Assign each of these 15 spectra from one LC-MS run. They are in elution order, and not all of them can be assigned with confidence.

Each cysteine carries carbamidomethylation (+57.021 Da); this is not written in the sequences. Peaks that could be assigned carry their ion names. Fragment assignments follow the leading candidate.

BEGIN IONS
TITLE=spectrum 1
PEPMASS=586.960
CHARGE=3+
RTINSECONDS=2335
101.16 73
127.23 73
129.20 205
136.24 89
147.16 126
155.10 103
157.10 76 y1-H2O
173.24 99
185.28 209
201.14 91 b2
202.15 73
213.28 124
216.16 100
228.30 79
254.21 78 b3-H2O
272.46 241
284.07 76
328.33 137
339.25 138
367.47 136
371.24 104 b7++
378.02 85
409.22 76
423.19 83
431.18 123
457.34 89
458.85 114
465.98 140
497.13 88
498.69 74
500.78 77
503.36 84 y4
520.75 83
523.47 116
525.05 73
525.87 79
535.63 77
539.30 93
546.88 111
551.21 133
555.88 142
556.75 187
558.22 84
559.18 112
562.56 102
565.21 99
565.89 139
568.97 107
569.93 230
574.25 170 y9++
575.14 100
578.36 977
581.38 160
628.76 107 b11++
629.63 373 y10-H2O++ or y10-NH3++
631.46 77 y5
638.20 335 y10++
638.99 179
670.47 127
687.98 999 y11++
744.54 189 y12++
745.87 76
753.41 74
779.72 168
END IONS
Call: EAALVQQ[Deamidated]EEEKAEQR
Confidence: tentative, 60%
Close rivals: EAALVQ[Deamidated]QEEEKAEQR [doubtful, 20%]; EAALVQQEEEKAEQR selected as M+1 [doubtful, 10%]

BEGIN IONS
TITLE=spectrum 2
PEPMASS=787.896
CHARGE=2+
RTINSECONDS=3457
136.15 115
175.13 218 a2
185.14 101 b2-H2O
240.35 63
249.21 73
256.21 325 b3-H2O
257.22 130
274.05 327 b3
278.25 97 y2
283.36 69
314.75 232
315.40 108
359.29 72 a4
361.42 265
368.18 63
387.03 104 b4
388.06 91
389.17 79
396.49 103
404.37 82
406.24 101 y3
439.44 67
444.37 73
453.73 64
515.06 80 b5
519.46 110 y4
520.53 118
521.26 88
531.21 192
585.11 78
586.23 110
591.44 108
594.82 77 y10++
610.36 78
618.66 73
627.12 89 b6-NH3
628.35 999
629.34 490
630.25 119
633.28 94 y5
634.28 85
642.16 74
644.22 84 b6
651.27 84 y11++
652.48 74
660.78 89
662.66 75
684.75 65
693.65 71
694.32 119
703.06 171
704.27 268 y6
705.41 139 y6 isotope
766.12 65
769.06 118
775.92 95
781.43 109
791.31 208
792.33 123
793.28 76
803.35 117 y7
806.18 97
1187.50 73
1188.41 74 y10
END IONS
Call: DSAIQQ[Deamidated]QVANLQMK
Confidence: leaning, 75%
Close rivals: DSAIQ[Deamidated]QQVANLQMK [doubtful, 15%]; DSAIQQQ[Deamidated]VANLQMK [doubtful, 5%]
The site of the modification is ambiguous.

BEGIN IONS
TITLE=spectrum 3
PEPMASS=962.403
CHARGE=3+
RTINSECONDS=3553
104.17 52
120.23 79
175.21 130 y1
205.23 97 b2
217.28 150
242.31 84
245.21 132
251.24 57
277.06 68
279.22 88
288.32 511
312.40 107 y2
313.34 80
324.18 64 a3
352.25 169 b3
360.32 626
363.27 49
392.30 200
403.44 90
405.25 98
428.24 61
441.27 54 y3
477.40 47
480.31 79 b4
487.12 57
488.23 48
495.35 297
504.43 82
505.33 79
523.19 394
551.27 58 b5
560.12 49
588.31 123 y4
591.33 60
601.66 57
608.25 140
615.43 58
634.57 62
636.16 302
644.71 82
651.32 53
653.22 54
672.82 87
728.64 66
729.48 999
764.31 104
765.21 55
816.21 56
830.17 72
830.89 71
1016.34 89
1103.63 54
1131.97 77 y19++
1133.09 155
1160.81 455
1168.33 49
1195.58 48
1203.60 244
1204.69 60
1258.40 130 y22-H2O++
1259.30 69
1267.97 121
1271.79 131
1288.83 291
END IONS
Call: M[Oxidation]GFQAATDEEAVGFAHCDDLDFEHR selected as M+1
Confidence: fairly confident, 85%

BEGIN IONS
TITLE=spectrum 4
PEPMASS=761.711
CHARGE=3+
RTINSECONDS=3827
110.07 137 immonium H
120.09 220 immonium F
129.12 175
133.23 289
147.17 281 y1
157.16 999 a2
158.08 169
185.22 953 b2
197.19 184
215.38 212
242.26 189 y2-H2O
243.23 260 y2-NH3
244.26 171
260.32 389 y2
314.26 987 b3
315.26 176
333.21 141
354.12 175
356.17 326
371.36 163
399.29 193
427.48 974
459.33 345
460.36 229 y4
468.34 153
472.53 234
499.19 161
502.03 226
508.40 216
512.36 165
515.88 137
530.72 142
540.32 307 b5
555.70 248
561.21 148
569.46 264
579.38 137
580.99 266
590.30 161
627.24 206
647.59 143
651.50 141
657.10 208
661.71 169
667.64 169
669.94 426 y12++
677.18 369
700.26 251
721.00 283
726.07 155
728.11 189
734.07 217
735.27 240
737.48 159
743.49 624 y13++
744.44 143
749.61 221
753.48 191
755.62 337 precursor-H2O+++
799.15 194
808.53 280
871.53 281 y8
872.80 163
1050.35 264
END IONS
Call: AIELLQEFSDQHPENAAEIK selected as M+1
Confidence: doubtful, 30%
Close rivals: AIELLQEFSDQ[Deamidated]HPENAAEIK [doubtful, 30%]; AIELLQ[Deamidated]EFSDQHPENAAEIK [doubtful, 10%]; AIELLQEFSDQHPEN[Deamidated]AAEIK [doubtful, 10%]

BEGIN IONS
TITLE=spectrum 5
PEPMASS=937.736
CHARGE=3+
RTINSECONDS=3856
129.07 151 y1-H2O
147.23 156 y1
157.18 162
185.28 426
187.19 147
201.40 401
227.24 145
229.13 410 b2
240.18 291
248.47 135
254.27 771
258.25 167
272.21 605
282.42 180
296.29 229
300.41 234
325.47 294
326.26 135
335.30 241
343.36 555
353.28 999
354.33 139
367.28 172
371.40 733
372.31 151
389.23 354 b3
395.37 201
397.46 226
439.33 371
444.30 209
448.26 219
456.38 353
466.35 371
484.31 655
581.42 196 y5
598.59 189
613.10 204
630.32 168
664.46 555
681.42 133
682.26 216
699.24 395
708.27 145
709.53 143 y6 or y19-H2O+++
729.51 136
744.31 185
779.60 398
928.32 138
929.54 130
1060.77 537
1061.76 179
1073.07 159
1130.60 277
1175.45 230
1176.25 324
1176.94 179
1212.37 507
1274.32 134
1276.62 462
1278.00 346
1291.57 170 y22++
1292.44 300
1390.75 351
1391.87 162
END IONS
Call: VECYDYDNDGSHDLIGTFQTTMTK selected as M+1
Confidence: tentative, 60%
Close rivals: VECYDYDN[Deamidated]DGSHDLIGTFQTTMTK [doubtful, 10%]

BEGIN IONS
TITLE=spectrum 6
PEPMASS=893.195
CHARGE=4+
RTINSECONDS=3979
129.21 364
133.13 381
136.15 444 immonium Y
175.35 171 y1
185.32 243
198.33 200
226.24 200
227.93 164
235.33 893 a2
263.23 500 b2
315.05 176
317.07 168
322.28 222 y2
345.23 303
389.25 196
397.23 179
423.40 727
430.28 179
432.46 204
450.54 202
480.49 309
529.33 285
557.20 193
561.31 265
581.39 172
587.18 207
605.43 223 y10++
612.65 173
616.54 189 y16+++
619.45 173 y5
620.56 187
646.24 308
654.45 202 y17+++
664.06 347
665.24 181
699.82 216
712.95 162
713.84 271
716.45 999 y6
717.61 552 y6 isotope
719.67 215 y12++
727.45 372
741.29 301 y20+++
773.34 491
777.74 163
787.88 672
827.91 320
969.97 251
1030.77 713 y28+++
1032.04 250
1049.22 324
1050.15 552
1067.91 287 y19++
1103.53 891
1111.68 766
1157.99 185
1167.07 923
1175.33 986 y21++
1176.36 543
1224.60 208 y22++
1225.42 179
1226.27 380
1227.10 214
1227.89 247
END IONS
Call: VYCGPSPSCLVQSSSLSNAHIDYTTKPAIIFR selected as M+1
Confidence: leaning, 65%
Close rivals: VYCGPSPSCLVQSSSLSN[Deamidated]AHIDYTTKPAIIFR [doubtful, 20%]
Deamidation and a 13C precursor both add about 1 Da.

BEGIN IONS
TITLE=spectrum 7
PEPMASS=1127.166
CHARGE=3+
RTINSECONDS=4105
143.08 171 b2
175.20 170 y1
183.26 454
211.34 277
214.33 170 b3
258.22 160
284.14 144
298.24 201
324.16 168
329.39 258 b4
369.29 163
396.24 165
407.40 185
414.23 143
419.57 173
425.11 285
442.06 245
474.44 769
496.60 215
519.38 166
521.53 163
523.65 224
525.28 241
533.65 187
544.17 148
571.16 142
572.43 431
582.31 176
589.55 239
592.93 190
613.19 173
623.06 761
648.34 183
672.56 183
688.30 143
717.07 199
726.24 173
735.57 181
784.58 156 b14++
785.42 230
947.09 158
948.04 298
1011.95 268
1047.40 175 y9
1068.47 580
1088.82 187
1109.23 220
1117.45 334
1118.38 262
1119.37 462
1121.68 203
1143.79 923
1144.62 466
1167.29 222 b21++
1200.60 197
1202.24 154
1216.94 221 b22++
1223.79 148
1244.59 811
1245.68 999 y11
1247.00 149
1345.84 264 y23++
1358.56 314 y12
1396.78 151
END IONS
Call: AAADLM[Oxidation]TYCDAHACEDPLITPVPTSEN[Deamidated]PFR
Confidence: doubtful, 35%

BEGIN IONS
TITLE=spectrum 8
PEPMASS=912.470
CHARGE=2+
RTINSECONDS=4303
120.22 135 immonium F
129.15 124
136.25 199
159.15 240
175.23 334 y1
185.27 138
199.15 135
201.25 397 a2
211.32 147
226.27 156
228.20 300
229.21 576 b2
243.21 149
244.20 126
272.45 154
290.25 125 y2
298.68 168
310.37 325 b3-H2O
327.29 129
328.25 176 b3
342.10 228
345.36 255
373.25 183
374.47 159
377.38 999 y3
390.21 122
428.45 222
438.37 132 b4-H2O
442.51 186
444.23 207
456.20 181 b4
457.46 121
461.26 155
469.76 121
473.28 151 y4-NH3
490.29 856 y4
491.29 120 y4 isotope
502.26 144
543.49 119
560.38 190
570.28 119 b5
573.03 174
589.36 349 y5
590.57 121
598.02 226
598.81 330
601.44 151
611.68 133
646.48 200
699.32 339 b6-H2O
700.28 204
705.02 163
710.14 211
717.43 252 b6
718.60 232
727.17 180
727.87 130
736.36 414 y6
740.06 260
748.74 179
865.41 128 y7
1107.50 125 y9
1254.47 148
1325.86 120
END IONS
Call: EVVQNFAK[Carbamyl]EFVISDR
Confidence: fairly confident, 90%

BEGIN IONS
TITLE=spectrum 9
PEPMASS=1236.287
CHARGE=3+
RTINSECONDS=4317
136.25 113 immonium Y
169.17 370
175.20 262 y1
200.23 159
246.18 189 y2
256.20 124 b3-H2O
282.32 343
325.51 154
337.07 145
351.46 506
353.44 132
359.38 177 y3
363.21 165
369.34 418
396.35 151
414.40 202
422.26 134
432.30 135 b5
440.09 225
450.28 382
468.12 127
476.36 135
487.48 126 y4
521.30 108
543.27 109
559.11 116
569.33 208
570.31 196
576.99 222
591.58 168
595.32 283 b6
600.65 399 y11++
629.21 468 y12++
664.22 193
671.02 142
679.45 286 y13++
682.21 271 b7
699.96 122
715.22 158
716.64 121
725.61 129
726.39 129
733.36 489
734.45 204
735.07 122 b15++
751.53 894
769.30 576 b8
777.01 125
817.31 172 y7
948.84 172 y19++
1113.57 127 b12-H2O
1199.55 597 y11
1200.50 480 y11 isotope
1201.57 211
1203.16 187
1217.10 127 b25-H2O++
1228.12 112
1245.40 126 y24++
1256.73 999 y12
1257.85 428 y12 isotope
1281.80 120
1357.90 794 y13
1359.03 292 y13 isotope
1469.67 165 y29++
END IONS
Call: TTAGTYSSPPPASYSTLQ[Deamidated]APALSVTGPITANSEQIAR
Confidence: tentative, 50%
Close rivals: TTAGTYSSPPPASYSTLQAPALSVTGPITANSEQIAR selected as M+1 [doubtful, 15%]

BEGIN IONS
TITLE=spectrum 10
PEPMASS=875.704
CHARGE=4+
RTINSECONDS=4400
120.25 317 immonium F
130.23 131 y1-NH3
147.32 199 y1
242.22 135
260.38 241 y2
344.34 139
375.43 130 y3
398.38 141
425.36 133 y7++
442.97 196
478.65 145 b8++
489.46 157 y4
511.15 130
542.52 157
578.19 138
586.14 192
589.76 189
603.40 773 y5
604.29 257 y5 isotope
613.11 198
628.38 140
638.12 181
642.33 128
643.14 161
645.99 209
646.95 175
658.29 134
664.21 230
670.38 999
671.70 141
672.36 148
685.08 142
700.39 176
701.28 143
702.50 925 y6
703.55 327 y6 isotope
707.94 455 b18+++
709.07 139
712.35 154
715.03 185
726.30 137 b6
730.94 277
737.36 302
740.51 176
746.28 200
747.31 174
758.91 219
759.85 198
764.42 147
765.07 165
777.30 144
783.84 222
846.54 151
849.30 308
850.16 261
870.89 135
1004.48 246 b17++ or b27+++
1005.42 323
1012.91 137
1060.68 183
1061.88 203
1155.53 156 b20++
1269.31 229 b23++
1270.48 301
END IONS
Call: SFQHLLQTLNRPDSELQLSTGNGLFVNNDLK selected as M+1
Confidence: tentative, 45%
Close rivals: SFQHLLQTLNRPDSELQLSTGN[Deamidated]GLFVNNDLK [doubtful, 15%]; SFQHLLQ[Deamidated]TLNRPDSELQLSTGNGLFVNNDLK [doubtful, 10%]; SFQHLLQTLN[Deamidated]RPDSELQLSTGNGLFVNNDLK [doubtful, 5%]

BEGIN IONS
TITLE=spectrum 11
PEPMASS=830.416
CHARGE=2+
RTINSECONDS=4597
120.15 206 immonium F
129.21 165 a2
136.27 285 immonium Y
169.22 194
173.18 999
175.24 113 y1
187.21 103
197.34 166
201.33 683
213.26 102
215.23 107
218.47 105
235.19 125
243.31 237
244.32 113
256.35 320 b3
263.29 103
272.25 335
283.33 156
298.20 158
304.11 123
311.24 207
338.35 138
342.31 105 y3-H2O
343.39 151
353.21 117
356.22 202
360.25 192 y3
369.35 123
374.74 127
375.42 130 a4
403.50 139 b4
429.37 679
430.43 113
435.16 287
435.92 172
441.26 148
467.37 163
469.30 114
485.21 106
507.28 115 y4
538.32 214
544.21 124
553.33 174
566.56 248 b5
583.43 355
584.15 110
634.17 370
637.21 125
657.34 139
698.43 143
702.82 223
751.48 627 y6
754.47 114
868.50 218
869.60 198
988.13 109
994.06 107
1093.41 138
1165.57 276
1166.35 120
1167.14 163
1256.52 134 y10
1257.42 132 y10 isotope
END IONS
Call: VGVFYVENPFFGQR selected as M+1
Confidence: fairly confident, 85%

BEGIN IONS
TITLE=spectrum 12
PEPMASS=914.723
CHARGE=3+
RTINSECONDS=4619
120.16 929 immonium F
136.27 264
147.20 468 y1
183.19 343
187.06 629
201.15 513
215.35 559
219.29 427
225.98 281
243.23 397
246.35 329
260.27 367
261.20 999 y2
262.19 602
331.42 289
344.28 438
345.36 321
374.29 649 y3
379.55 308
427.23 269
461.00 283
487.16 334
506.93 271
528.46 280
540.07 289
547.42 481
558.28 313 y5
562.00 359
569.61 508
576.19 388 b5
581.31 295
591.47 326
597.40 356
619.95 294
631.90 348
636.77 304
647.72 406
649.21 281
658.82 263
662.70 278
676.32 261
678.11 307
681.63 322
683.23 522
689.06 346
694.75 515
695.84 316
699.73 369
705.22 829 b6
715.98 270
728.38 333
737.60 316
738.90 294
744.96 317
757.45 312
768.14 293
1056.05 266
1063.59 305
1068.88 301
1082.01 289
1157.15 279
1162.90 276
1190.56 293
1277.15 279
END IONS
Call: GNCEDEPMDSTVEDAVDGDFALINK selected as M+1
Confidence: fairly confident, 90%

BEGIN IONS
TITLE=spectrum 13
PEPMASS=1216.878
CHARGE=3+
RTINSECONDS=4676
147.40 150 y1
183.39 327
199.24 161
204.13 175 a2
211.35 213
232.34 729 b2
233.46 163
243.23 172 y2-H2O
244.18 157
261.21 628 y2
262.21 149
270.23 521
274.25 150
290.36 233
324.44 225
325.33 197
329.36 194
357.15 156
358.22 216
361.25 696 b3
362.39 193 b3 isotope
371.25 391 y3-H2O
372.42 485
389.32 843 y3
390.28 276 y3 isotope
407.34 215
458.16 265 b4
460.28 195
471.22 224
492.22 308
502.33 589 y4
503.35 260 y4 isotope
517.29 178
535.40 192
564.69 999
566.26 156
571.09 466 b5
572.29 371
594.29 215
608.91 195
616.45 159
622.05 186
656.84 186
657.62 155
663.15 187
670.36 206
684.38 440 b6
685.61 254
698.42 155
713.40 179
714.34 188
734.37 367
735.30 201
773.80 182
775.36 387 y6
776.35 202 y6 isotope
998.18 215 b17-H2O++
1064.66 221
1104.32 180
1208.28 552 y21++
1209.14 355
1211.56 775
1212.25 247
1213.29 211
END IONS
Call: ACEPIIQNFCHDVADNQIDSGDLMECLIQNK selected as M+1
Confidence: leaning, 75%

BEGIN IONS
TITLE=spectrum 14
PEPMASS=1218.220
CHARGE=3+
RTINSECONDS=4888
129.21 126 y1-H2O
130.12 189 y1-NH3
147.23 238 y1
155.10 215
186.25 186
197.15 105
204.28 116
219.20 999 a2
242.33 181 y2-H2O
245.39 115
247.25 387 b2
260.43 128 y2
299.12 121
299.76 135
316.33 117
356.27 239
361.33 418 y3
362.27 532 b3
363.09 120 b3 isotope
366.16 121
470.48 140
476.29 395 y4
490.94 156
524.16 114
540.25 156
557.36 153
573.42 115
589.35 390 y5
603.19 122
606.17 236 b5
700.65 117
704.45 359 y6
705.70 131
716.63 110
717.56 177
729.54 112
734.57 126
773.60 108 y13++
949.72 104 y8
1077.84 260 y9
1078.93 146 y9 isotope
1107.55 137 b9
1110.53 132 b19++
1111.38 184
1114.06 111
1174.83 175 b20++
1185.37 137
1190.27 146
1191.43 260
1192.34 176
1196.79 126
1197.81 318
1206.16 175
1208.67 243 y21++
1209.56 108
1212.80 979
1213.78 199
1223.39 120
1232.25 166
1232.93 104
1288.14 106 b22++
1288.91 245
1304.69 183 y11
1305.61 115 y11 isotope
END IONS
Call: M[Oxidation]VDEDQDEEEEKDSILGQLQNLQNMDLDTIK selected as M+1
Confidence: leaning, 80%

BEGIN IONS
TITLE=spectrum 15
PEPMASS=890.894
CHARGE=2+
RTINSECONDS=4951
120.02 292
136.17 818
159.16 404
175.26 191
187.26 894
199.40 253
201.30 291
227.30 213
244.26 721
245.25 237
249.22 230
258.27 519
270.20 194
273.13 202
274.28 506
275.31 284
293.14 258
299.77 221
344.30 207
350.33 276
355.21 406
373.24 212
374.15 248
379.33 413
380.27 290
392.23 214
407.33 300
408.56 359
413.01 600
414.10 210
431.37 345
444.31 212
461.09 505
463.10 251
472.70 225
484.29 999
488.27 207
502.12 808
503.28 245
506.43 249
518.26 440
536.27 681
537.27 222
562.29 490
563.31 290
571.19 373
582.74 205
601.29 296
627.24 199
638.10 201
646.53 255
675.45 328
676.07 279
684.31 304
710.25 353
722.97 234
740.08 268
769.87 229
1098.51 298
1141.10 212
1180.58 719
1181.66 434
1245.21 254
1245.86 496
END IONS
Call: unidentified

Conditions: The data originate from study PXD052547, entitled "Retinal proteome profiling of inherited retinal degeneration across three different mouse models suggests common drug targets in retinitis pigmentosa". Sample from Mus musculus. Recorded for this sample: material: retina; genotype: RhoP23H/WT heterozygous; health: retinitis pigmentosa model (autosomal dominant). Proteins were subjected to digestion with trypsin. Setup: Orbitrap Fusion Lumos, HCD. Fragment masses are of low resolution, good to about 0.5 m/z.